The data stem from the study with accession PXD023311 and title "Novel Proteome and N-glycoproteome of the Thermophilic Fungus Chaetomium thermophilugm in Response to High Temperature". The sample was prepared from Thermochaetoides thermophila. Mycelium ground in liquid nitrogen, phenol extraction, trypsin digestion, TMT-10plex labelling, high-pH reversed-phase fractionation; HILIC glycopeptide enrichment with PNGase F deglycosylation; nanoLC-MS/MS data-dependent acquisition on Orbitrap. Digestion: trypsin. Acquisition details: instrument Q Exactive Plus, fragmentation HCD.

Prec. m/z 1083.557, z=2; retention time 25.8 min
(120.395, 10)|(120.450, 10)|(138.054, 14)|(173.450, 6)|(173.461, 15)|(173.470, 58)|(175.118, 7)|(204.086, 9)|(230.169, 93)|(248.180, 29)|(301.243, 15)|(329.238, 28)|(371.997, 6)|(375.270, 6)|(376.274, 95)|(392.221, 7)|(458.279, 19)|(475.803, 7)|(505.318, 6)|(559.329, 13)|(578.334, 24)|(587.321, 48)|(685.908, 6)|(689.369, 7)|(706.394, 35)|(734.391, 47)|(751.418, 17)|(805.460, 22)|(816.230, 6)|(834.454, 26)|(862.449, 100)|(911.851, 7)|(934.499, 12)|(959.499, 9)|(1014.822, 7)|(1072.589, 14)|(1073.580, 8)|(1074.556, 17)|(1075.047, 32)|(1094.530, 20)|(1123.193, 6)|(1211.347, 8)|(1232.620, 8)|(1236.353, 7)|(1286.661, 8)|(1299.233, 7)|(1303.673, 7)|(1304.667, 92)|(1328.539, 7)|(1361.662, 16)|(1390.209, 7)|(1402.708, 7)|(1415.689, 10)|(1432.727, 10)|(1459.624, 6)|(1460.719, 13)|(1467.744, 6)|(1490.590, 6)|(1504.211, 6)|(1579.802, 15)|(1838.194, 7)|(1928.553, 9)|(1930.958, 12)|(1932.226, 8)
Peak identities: y1 +K[TMT6plex] (376.274); y3 +SD (578.334); y4 +Q (706.394); y5 +V (805.460); y6 +E (934.499); y7 +C[Carbamidomethyl] (1094.530); y9 +PL (1304.667); y10 +Q (1432.727); y11 +F (1579.802); b1 +[TMT6plex]-V (329.238); b2 +E (458.279); b3 +E (587.321); b4 +F (734.391); b5 +Q (862.449); b6 +P (959.499); b7 +L (1072.589); b8 +C[Carbamidomethyl] (1232.620); b9 +E (1361.662); b10 +V (1460.719); y4-NH3 (689.369); y9-H2O (1286.661); y10-NH3 (1415.689); a1 (301.243); a3 (559.329); a5 (834.454); prec-H2O++ (1074.556); prec-NH3++ (1075.047); cleaved tag (230.169)
Suggested sequence: [TMT6plex]-VEEFQPLC[Carbamidomethyl]EVQSDK[TMT6plex] (confidence 0.99)
Formula: C89[13C]8H154N20[15N]2O31S | Monoisotopic mass: 2165.1080 Da | Matched intensity: 70% | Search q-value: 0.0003 | Observed mass: 2165.099 Da